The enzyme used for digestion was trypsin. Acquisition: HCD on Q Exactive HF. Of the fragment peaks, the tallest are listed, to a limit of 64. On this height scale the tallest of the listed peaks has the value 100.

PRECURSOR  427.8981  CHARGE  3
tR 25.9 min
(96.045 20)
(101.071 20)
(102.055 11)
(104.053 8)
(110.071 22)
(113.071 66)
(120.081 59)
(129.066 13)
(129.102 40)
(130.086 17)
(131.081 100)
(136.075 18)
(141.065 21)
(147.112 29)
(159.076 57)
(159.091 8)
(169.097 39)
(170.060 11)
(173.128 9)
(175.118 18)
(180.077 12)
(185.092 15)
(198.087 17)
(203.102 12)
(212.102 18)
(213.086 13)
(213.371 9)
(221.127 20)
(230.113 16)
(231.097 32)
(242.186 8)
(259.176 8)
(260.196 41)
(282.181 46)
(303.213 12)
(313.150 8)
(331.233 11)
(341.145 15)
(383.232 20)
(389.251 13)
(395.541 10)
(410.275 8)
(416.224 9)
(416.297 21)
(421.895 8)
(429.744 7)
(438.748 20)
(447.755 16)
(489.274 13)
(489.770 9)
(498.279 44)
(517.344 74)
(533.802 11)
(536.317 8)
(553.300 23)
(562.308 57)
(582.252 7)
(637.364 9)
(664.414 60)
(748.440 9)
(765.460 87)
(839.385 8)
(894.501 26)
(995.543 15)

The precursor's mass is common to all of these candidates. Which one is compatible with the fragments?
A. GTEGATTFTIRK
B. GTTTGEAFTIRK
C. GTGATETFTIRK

Answer: C
Matched ions (b and y): 10 for A, 8 for B and 15 for C.

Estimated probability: 0.99
Annotation: 147.11 y1, 303.21 y2, 416.30 y3, 517.34 y4, 259.18 y4^2, 664.41 y5, 765.46 y6, 383.23 y6^2, 894.50 y7, 447.76 y7^2, 995.54 y8, 498.28 y8^2, 533.80 y9^2, 562.31 y10^2, 159.08 b2, 129.10 y1-H2O, 130.09 y1-NH3, 748.44 y6-NH3, 438.75 y7-H2O^2, 489.27 y8-H2O^2, 489.77 y8-NH3^2, 553.30 y10-H2O^2, 141.07 b2-H2O, 198.09 b3-H2O, 131.08 a2, 421.90 parent-H2O^3, 101.07 internal-GA-CO, 129.07 internal-GA, 203.10 internal-TE-CO, 212.10 internal-TGA-H2O, 213.09 internal-TE-H2O, 230.11 internal-TGA, 231.10 internal-TE, 102.06 imm E, 120.08 imm F